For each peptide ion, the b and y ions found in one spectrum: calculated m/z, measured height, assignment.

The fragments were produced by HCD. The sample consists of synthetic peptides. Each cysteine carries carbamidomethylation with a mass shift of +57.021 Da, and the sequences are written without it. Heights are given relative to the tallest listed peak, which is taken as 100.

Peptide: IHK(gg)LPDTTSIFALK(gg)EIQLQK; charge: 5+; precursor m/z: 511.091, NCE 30
147.113[48] [y1]
247.148[3] [b3++]
251.150[45] [b2]
275.171[28] [y2]
303.690[7] [b4++]
388.255[55] [y3]
409.730[7] [b6++]
444.594[7] [y10+++]
460.253[15] [b7++]
480.261[7] [b12+++]
493.288[27] [b3]
500.793[67] [y7++]
510.777[48] [b8++]
516.314[53] [y4]
554.293[70] [b9++]
557.335[100] [y8++]
592.854[75] [y9++]
606.372[34] [b4]
610.835[30] [b10++]
629.398[43] [y5]
666.388[58] [y10++]
684.370[10] [b11++]
758.441[75] [y6]
776.430[4] [b13++]
818.452[12] [b6]
919.500[9] [b7]
1000.579[39] [y7]
1107.579[11] [b9]
1113.663[9] [y8]

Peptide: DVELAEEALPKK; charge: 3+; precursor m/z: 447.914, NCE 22
147.113[3] [y1]
215.103[27] [b2]
344.145[7] [b3]
372.261[13] [y3]
407.737[3] [y7++]
443.256[20] [y8++]
457.229[2] [b4]
485.345[4] [y4]
499.798[28] [y9++]
556.382[4] [y5]
564.319[100] [y10++]
613.853[1] [y11++]
685.424[6] [y6]
814.467[5] [y7]
885.504[9] [y8]

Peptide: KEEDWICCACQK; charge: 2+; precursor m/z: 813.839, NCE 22
147.113[13] [y1]
258.145[13] [b2]
275.171[10] [y2]
387.187[14] [b3]
435.202[17] [y3]
502.214[86] [b4]
506.239[10] [y4]
666.270[22] [y5]
688.294[18] [b5]
749.792[18] [y11++]
801.378[64] [b6]
826.300[100] [y6]
939.385[33] [y7]
961.408[20] [b7]
1125.464[88] [y8]
1192.476[16] [b9]
1240.491[22] [y9]
1352.507[15] [b10]
1369.533[37] [y10]
1480.565[19] [b11]
1498.576[44] [y11]

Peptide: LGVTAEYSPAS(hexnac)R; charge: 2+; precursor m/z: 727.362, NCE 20
171.113[2] [b2]
175.119[4] [y1]
270.181[23] [b3]
371.229[30] [b4]
442.266[39] [b5]
571.309[58] [b6]
592.775[12] [y9++]
633.320[72] [y4]
642.309[8] [y10++]
720.352[100] [y5]
734.372[49] [b7]
821.404[24] [b8]
883.416[85] [y6]
1012.458[80] [y7]
1083.495[37] [y8]
1184.543[36] [y9]

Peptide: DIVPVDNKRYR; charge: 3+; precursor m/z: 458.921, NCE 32
175.119[4] [y1]
229.118[20] [b2]
328.187[1] [b3]
338.182[1] [y2]
368.714[14] [y5++]
426.228[4] [y6++]
475.762[8] [y7++]
494.283[2] [y3]
524.288[100] [y8++]
573.823[31] [y9++]
851.448[1] [y6]

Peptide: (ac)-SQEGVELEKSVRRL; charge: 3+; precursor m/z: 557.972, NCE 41
258.108[17] [b2]
288.203[10] [y2]
315.706[2] [y5++]
379.753[36] [y6++]
387.151[6] [b3]
444.173[4] [b4]
444.275[31] [y7++]
500.817[41] [y8++]
543.373[1] [y4]
565.338[51] [y9++]
614.872[15] [y10++]
630.405[4] [y5]
643.383[100] [y11++]
707.904[44] [y12++]
758.500[4] [y6]
771.934[5] [y13++]
887.542[3] [y7]
1000.626[2] [y8]
1129.669[1] [y9]

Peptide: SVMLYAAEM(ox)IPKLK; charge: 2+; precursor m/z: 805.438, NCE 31
147.113[15] [y1]
187.108[54] [b2]
260.197[10] [y2]
318.148[100] [b3]
388.292[4] [y3]
431.232[36] [b4]
485.345[86] [y4]
508.794[2] [y9++]
590.326[15] [y10++]
594.296[6] [b5]
598.429[7] [y5]
646.868[14] [y11++]
665.333[6] [b6]
712.388[17] [y12++]
736.370[2] [b7]
745.464[8] [y6]
761.922[2] [y13++]
865.412[4] [b8]
874.507[22] [y7]
945.544[39] [y8]
1012.448[5] [b9]
1016.581[62] [y9]
1125.532[2] [b10]
1179.644[59] [y10]
1292.728[14] [y11]
1423.769[8] [y12]

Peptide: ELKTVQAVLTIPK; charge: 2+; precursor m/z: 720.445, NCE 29
147.113[8] [y1]
243.134[5] [b2]
357.250[8] [y3]
371.229[17] [b3]
458.297[6] [y4]
472.277[22] [b4]
571.381[25] [y5]
599.382[100] [y11++]
655.924[27] [y12++]
670.450[18] [y6]
699.404[6] [b6]
741.487[45] [y7]
869.545[88] [y8]
968.614[55] [y9]
1069.662[84] [y10]

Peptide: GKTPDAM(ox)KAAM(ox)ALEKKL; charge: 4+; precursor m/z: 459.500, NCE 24
132.102[7] [y1]
186.124[37] [b2]
194.650[1] [y3++]
260.197[5] [y2]
287.171[11] [b3]
315.713[2] [y5++]
351.231[1] [y6++]
359.165[1] [b7++]
373.558[1] [y10+++]
378.848[2] [b11+++]
388.292[4] [y3]
422.570[2] [y11+++]
424.749[2] [y7++]
446.249[33] [y12+++]
484.591[2] [y13+++]
494.250[4] [b10++]
495.786[9] [y9++]
499.251[9] [b5]
516.942[66] [y14+++]
550.625[100] [y15+++]
559.834[6] [y10++]
567.768[4] [b11++]
568.632[9] [b16+++]
603.286[9] [b12++]
630.419[3] [y5]
633.351[2] [y11++]
668.870[3] [y12++]
701.456[2] [y6]
726.383[6] [y13++]
774.910[1] [y14++]

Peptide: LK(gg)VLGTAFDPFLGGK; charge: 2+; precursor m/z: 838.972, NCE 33
147.113[3] [y1]
204.134[3] [y2]
261.156[18] [y3]
356.229[19] [b2]
374.240[13] [y4]
455.298[39] [b3]
521.308[4] [y5]
568.382[10] [b4]
618.361[100] [y6]
625.403[3] [b5]
726.451[2] [b6]
733.388[12] [y7]
782.430[3] [y14++]
797.488[2] [b7]
880.456[10] [y8]
951.493[10] [y9]
1052.541[9] [y10]
1059.583[4] [b9]
1109.563[37] [y11]
1222.647[33] [y12]
1303.704[4] [b11]
1321.715[29] [y13]

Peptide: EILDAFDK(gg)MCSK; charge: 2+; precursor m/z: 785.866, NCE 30
147.113[11] [y1]
234.145[17] [y2]
243.134[75] [b2]
356.218[6] [b3]
394.175[36] [y3]
441.694[3] [y6++]
471.245[14] [b4]
515.228[10] [y7++]
525.216[33] [y4]
542.282[8] [b5]
550.747[19] [y8++]
608.260[17] [y9++]
664.802[46] [y10++]
689.350[3] [b6]
721.344[5] [y11++]
767.354[40] [y5]
804.377[3] [b7]
882.381[76] [y6]
1029.449[92] [y7]
1100.486[59] [y8]
1215.513[100] [y9]
1328.597[59] [y10]

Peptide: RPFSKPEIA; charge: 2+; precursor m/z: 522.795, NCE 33
203.139[26] [y2]
254.161[10] [b2]
357.208[17] [b6++]
401.230[16] [b3]
421.730[67] [b7++]
429.234[21] [y4]
478.272[69] [b8++]
488.262[24] [b4]
616.357[100] [b5]
842.452[75] [b7]
888.483[5] [y8]